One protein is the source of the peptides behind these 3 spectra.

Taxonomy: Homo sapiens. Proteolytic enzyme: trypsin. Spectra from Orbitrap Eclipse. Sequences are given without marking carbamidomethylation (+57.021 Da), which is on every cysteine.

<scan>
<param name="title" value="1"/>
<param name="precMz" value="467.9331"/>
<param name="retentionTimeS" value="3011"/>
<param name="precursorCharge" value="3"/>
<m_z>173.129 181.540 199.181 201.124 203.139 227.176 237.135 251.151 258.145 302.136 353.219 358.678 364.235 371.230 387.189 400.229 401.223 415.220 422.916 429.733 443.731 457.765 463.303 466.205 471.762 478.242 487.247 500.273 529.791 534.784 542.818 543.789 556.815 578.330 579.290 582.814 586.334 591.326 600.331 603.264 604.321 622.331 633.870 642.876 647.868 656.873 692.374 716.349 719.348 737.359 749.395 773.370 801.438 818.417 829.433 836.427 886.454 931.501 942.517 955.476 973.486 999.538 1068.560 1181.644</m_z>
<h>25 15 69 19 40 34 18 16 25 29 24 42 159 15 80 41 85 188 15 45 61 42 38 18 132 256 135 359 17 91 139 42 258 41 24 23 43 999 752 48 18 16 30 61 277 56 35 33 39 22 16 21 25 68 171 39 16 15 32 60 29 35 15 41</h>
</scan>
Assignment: ILHVDNHIGISIA
ID confidence: confident, 99%
Not ruled out: n/a
Ions assigned:
y2: 203.139
b2: 227.176
b3: 364.235
b4: 463.303
b5: 578.330
b6: 692.374
b7: 829.433
b7^2: 415.220
b8: 942.517
b8^2: 471.762
b9: 999.538
b9^2: 500.273
b10^2: 556.815
b11^2: 600.331
b12^2: 656.873
b11-18: 1181.644
b11-18^2: 591.326
b12-18^2: 647.868
a2: 199.181
a7: 801.438
internal IS-28: 173.129
internal IS: 201.124
internal HV: 237.135
internal LH: 251.151
internal GIS: 258.145
internal IGIS: 371.230
internal HVDN: 466.205

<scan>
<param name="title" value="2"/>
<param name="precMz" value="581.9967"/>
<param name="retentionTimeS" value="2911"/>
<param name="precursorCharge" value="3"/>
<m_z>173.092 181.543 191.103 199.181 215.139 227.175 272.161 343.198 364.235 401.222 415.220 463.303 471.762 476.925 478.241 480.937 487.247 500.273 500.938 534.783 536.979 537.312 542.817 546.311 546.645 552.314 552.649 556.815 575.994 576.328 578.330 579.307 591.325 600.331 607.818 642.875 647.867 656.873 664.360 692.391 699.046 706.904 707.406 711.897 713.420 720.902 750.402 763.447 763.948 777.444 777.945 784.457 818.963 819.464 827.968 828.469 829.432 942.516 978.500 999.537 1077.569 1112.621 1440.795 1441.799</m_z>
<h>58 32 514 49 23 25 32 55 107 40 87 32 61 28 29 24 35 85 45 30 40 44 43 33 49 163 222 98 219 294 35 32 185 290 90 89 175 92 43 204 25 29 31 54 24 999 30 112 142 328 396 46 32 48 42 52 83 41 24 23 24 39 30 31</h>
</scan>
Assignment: ILHVDNHIGISIAGLTA
ID confidence: confident, 99%
Not ruled out: n/a
Ions assigned:
y2: 191.103
b2: 227.175
b3: 364.235
b4: 463.303
b5: 578.330
b7: 829.432
b7^2: 415.220
b8: 942.516
b8^2: 471.762
b9: 999.537
b9^2: 500.273
b10: 1112.621
b10^2: 556.815
b11^2: 600.331
b12^2: 656.873
b13^2: 692.391
b14: 1440.795
b14^2: 720.902
b15^2: 777.444
b16^2: 827.968
y2-18: 173.092
y4-18: 343.198
y9-18: 784.457
y15-18^2: 750.402
b11-18^2: 591.325
b12-18^2: 647.867
b14-18^2: 711.897
b16-18^2: 818.963
a2: 199.181
precursor-18^3: 575.994
internal LT: 215.139
internal SIA: 272.161
precursor-18^3+i: 576.328
b15^2+i: 777.945
b16-18^2+i: 819.464
b16^2+i: 828.469
b14+i: 1441.799

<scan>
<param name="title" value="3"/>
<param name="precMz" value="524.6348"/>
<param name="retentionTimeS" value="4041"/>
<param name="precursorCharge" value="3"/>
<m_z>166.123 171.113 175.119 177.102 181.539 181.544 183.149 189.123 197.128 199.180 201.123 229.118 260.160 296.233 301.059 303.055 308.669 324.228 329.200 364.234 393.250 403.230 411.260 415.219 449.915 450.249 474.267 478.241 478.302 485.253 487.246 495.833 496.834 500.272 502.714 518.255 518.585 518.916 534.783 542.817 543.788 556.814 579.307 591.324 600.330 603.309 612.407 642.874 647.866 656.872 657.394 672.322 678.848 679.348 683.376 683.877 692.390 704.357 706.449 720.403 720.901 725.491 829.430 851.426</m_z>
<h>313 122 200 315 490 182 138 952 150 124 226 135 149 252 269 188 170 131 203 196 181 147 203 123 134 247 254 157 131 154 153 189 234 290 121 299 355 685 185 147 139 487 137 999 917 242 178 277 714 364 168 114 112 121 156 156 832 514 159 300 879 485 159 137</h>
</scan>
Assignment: ILHVDNHIGISIAGL
ID confidence: confident, 99%
Not ruled out: n/a
Ions assigned:
y2: 189.123
y3: 260.160
b3: 364.234
b7: 829.430
b7^2: 415.219
b9^2: 500.272
b10^2: 556.814
b11^2: 600.330
b12^2: 656.872
b13^2: 692.390
b14^2: 720.901
y2-18: 171.113
b11-18^2: 591.324
b12-18^2: 647.866
b13-17^2: 683.877
a2: 199.180
internal IS: 201.123

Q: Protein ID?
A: Proteasome subunit alpha type-1 (PSMA1, P25786).

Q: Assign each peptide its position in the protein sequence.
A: ILHVDNHIGISIA (63-75), ILHVDNHIGISIAGL (63-77), ILHVDNHIGISIAGLTA (63-79).

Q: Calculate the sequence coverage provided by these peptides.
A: 6% (17 of 263 residues).